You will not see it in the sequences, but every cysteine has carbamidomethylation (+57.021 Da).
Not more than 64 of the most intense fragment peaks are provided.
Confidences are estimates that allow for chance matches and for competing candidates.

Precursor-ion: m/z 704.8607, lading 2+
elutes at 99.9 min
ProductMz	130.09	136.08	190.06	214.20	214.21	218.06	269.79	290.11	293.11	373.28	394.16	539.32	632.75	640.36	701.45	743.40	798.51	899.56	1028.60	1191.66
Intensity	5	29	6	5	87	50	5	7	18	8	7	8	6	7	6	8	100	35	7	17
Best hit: GCYETPGGTILLK 99%
Modified residues: only the fixed ones; Molecular formula: C62H101N15O20S; Calculated mass: 1407.7068 Da; Precursor mass error: +0.0 ppm; Matched intensity: 70%; Bonds covered: 6 of 12; Source protein: Argininosuccinate synthase (argG, B9LA09); Measured neutral mass: 1407.707 Da; Order taken from the database: G1-C2, G7-I10, L11-K13
Assigned peaks: y1-NH3+ = 130.09, imm(Y) = 136.08, a2+ = 190.06, b2+ = 218.06, int YE = 293.11, y3+ = 373.28, int YET = 394.16, int PGGTIL = 539.32, y7+ = 701.45, y8+ = 798.51, y9+ = 899.56, y10+ = 1028.60, y11+ = 1191.66

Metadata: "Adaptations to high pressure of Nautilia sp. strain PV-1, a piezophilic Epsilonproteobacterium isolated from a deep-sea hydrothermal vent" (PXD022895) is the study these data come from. The biological source of the sample is Nautilia sp. PV-1. Recorded for this sample: strain: PV-1; material: cells; genome: NZ_CP026530. Cleavage enzyme: trypsin. Instrument used: Q Exactive HF.